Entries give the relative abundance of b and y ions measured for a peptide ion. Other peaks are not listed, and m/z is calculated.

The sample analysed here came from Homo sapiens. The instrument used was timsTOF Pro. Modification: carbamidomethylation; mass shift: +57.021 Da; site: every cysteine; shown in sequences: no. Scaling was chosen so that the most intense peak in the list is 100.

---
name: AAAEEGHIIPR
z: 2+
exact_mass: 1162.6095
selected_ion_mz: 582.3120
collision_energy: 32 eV
peak_list:
  272.172: 42  # y2
  343.161: 29  # b4
  385.256: 100  # y3
  498.340: 44  # y4
  635.399: 72  # y5
  666.284: 27  # b7
  692.420: 19  # y6
  779.368: 22  # b8
  821.463: 29  # y7
  892.452: 35  # b9
  950.505: 50  # y8
  1021.543: 70  # y9
  1092.580: 9  # y10

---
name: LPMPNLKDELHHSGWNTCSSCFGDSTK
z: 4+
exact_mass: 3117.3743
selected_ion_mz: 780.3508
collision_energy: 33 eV
peak_list:
  335.193: 48  # y3
  342.185: 55  # b3
  407.674: 53  # y7++
  450.219: 50  # y4
  494.706: 68  # y9++
  507.241: 92  # y5
  519.768: 57  # b9++
  553.280: 49  # b5
  574.721: 55  # y10++
  625.245: 41  # y11++
  654.309: 34  # y6
  666.364: 38  # b6
  713.369: 42  # b12++
  756.885: 63  # b13++
  775.306: 63  # y13++
  785.396: 44  # b14++
  814.340: 100  # y7
  878.435: 49  # b15++
  901.372: 55  # y8
  909.486: 55  # b8
  935.457: 79  # b16++
  985.981: 84  # b17++
  988.404: 93  # y9
  1065.996: 52  # b18++
  1105.455: 37  # y19++
  1148.435: 36  # y10

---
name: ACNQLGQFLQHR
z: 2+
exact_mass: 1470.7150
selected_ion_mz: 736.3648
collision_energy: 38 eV
peak_list:
  312.178: 16  # y2
  346.118: 68  # b3
  440.236: 85  # y3
  474.177: 66  # b4
  553.320: 80  # y4
  587.261: 20  # b5
  700.389: 77  # y5
  772.341: 59  # b7
  828.448: 81  # y6
  885.469: 100  # y7
  919.409: 34  # b8
  998.553: 24  # y8
  1032.493: 36  # b9
  1126.612: 27  # y9
  1240.655: 19  # y10

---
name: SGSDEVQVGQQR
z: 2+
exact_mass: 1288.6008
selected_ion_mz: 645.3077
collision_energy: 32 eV
peak_list:
  303.178: 9  # y2
  347.120: 34  # b4
  431.236: 10  # y3
  476.162: 52  # b5
  488.258: 68  # y4
  575.231: 26  # b6
  587.326: 38  # y5
  703.289: 28  # b7
  715.385: 100  # y6
  802.358: 19  # b8
  814.453: 63  # y7
  859.379: 5  # b9
  943.496: 33  # y8
  987.438: 11  # b10
  1058.522: 6  # y9
  1145.555: 7  # y10
  1202.576: 10  # y11

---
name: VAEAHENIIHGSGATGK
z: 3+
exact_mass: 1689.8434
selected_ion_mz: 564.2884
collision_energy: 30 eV
peak_list:
  204.134: 25  # y2
  300.155: 22  # b3
  305.182: 35  # y3
  357.680: 78  # y8++
  371.193: 19  # b4
  376.172: 29  # b7++
  376.219: 35  # y4
  433.241: 24  # y5
  470.764: 30  # y10++
  508.251: 72  # b5
  520.273: 49  # y6
  527.786: 42  # y11++
  557.786: 23  # b10++
  577.294: 90  # y7
  586.296: 40  # b11++
  592.307: 30  # y12++
  629.812: 21  # b12++
  637.294: 18  # b6
  658.323: 44  # b13++
  660.836: 81  # y13++
  693.842: 19  # b14++
  696.355: 62  # y14++
  714.353: 77  # y8
  744.365: 40  # b15++
  751.337: 100  # b7
  760.876: 51  # y15++
  772.876: 23  # b16++
  796.395: 26  # y16++
  827.437: 51  # y9
  864.421: 57  # b8
  940.521: 20  # y10
  977.505: 23  # b9
  1054.564: 20  # y11
  1114.564: 11  # b10
  1183.607: 27  # y12

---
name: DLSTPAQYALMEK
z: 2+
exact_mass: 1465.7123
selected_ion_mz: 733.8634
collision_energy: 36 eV
peak_list:
  276.155: 51  # y2
  316.150: 78  # b3
  407.196: 54  # y3
  520.280: 100  # y4
  754.380: 35  # y6
  882.439: 42  # y7
  947.447: 26  # b9
  953.476: 33  # y8
  1050.529: 48  # y9
  1060.531: 41  # b10
  1238.609: 46  # y11

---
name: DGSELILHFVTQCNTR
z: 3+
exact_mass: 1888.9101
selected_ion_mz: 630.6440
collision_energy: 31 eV
peak_list:
  276.167: 52  # y2
  389.130: 67  # b4
  502.214: 55  # b5
  550.240: 65  # y4
  581.775: 100  # y9++
  638.317: 70  # y10++
  678.299: 59  # y5
  694.859: 73  # y11++
  751.401: 32  # y12++
  779.346: 66  # y6
  815.922: 75  # y13++
  865.441: 36  # b8
  878.415: 48  # y7
  1025.483: 25  # y8
  1162.542: 38  # y9

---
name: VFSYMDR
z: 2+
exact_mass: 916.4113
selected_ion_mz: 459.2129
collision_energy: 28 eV
peak_list:
  290.146: 37  # y2
  334.176: 46  # b3
  421.186: 48  # y3
  584.250: 60  # y4
  671.282: 100  # y5
  818.350: 60  # y6

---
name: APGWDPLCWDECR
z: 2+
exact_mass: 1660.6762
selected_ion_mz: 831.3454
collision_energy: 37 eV
peak_list:
  226.119: 48  # b3
  335.150: 44  # y2
  412.198: 73  # b4
  464.192: 39  # y3
  527.225: 92  # b5
  579.219: 46  # y4
  737.362: 32  # b7
  765.298: 48  # y5
  897.392: 70  # b8
  925.329: 31  # y6
  1038.413: 23  # y7
  1135.466: 100  # y8
  1198.499: 22  # b10
  1250.493: 83  # y9
  1436.572: 19  # y10
  1493.594: 39  # y11

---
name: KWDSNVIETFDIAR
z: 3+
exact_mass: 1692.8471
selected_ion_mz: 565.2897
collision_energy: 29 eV
peak_list:
  315.182: 24  # b2
  359.240: 47  # y3
  474.267: 100  # y4
  517.241: 28  # b4
  621.336: 23  # y5
  631.283: 42  # b5
  668.314: 27  # b11++
  722.383: 37  # y6
  730.352: 79  # b6
  843.436: 34  # b7
  851.426: 34  # y7
  964.510: 10  # y8
  972.479: 8  # b8